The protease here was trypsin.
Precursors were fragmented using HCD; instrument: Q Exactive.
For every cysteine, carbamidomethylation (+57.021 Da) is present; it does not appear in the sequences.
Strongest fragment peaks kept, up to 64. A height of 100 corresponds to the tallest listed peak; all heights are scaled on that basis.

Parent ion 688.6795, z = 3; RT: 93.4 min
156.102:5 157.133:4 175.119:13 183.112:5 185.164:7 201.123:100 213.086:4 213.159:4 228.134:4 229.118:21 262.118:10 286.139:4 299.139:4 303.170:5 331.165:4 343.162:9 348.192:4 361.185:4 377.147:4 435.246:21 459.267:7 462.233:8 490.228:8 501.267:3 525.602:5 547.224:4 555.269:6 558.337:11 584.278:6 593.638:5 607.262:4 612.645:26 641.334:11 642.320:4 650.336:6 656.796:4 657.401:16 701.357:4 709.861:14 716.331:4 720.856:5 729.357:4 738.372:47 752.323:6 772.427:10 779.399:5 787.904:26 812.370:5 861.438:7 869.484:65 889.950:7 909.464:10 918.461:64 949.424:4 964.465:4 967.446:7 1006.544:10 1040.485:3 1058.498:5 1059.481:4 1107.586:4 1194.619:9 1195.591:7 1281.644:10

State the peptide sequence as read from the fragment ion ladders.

A precursor at m/z 688.6795 with charge 3+ means a neutral mass of 2063.017 Da.

y ions: C-terminus first, starting mass water plus a proton (19.018):
y1 175.119: +156.101 = R
y? 459.267: +284.148 = a gap, perhaps Q + R
y? 558.337: +99.070 = V
y? 657.401: +99.064 = V
y? 772.427: +115.026 = D
y? 869.484: +97.057 = P
y? 1006.544: +137.060 = H
y? 1107.586: +101.042 = T
y? 1194.619: +87.033 = S
y? 1281.644: +87.025 = S
The gap from the last y ion to the whole peptide (MH+) is 782.38, which corresponds to an open gap

b ions, from the N-terminus, starting at a proton (1.007):
b2 229.118: +228.111 = a gap, perhaps D + L/I, or E + V, or M + P
b3 286.139: +57.021 = G
b4 343.162: +57.023 = G
b5 490.228: +147.066 = F
b? 1058.498: +568.270 = an open gap

Given the precursor mass, the b ion at 490.228 and the y ion at 1281.644 break bonds that are 293.16 apart: a gap, perhaps H + R

Reading, N- to C-terminus: {228.111}GGF{293.16}SSTHPDVV{284.148}R (unresolved stretches are given as masses).

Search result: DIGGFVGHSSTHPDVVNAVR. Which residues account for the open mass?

DI weighs 228.111, for the gap of 228.111.
VGH weighs 293.149, for the gap of 293.16.
NAV weighs 284.148, for the gap of 284.148.
The whole peptide comes to 2063.018 Da, against 2063.017 measured.

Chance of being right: 0.99
Marked peaks: 175.12 y(1), 459.27 y(4), 558.34 y(5), 657.40 y(6), 772.43 y(7), 869.48 y(8), 435.25 y(8) 2+, 1006.54 y(9), 1107.59 y(10), 1194.62 y(11), 1281.64 y(12), 641.33 y(12) 2+, 709.86 y(13) 2+, 738.37 y(14) 2+, 787.90 y(15) 2+, 861.44 y(16) 2+, 889.95 y(17) 2+, 593.64 y(17) 3+, 918.46 y(18) 2+, 612.65 y(18) 3+, 650.34 y(19) 3+, 229.12 b(2), 286.14 b(3), 343.16 b(4), 490.23 b(5), 1058.50 b(11), 729.36 y(14)-H2O 2+, 779.40 y(15)-NH3 2+, 909.46 y(18)-H2O 2+, 1040.49 b(11)-H2O, 201.12 a(2), 462.23 a(5), 213.09 int. PD, 228.13 int. IGG, 262.12 int. GGF, 361.19 int. GGFV